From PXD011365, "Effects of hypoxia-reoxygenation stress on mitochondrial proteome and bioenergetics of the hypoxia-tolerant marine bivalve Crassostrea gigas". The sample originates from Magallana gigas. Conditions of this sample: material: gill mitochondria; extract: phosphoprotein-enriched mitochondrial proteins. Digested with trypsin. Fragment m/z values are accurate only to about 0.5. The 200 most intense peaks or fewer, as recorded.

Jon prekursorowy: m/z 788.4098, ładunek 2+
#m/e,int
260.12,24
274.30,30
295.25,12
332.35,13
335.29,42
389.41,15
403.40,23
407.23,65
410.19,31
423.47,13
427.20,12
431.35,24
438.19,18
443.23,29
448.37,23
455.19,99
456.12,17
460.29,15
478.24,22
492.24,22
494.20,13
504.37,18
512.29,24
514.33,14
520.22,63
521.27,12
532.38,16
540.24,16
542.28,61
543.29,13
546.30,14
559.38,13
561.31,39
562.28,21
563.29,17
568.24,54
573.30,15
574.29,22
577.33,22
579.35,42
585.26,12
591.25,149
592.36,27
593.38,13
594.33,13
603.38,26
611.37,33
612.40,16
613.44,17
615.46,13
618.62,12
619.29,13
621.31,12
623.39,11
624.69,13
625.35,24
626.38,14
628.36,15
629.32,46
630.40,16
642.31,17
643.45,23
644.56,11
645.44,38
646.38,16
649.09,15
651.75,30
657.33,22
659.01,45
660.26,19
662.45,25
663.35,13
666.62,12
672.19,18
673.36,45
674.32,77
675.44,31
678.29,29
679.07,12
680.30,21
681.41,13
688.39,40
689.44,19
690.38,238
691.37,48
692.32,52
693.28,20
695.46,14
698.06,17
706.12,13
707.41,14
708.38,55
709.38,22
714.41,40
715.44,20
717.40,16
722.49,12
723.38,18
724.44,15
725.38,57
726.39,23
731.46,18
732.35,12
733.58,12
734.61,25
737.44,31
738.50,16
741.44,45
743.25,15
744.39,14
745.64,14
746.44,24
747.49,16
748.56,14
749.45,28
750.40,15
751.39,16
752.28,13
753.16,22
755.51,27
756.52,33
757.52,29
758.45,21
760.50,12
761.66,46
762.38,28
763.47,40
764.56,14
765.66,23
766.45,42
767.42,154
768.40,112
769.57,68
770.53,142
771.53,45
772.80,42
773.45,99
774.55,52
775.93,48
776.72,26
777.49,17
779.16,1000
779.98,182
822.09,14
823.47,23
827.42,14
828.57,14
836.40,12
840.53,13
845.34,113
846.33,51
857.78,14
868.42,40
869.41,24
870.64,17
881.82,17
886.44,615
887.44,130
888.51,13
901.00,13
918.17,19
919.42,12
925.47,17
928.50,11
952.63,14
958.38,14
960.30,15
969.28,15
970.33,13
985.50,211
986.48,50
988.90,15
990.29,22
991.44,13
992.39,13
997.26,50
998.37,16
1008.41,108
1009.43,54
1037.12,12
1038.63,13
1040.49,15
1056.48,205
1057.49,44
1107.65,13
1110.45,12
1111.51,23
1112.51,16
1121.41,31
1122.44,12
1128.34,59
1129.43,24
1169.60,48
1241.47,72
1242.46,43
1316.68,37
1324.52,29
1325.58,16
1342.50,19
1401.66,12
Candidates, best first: {"MQFIAVTPPSTEVR": "99%"}
Monoisotopic mass: 1574.8127 Da; Precursor error: -4.8 ppm; Share of listed intensity explained: 42%; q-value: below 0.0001; Stretches of unproven order: M1-Q2, A5-V6, T7-P8, P9-E12, V13-R14
Fragment assignments: 260.12 b2, 274.30 y2, 407.23 b3, 492.24 a4, 520.22 b4, 521.27 b4 13C, 591.25 y5 or b5, 673.36 b6-NH3, 688.39 y6, 689.44 y6 13C, 690.38 b6, 691.37 b6 13C, 767.42 y7-H2O, 773.45 b7-H2O, 774.55 b7-H2O 13C, 779.16 precursor-H2O^2+, 868.42 y8-H2O, 886.44 y8, 887.44 y8 13C, 985.50 y9 or b9, 1056.48 y10, 1057.49 y10 13C, 1169.60 y11, 1316.68 y12